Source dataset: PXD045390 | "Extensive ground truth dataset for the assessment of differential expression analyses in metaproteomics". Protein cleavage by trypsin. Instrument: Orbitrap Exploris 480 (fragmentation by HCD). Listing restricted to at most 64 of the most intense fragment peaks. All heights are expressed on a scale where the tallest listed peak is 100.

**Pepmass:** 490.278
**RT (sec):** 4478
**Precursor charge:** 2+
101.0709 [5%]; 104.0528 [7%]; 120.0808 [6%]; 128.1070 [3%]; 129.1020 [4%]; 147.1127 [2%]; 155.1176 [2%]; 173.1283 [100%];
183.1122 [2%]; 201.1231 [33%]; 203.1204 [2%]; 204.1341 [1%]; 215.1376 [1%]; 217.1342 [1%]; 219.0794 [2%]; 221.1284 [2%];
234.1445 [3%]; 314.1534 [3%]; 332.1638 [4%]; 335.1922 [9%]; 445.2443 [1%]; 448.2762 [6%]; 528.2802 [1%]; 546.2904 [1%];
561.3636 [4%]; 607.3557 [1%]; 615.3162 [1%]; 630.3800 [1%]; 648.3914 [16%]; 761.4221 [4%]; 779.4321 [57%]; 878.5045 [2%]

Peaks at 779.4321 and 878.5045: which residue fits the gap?
That is a gap of 99.0724, so it matches valine (V) (residue mass 99.0684).

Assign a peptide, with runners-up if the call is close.
1. TVMSILTSK - 0.99

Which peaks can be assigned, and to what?
a2 173.1283
y7 779.4321
b2 201.1231
y6 648.3914
y3 335.1922
imm. M 104.0528
y4 448.2762
y1-H2O 129.1020
y7-H2O 761.4221
b3 332.1638
y5 561.3636
b3-H2O 314.1534
y2 234.1445
y1 147.1127
y8 878.5045
int(MS) 219.0794
b2-H2O 183.1122
int(MSIL) 445.2443
int(LT) 215.1376
y6-H2O 630.3800

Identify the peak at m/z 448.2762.
For m/z 448.2762, the assignment is y4: the last 4 residues (LTSK), charge 1+.

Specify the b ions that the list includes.
b2 and b3.

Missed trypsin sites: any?
It has none.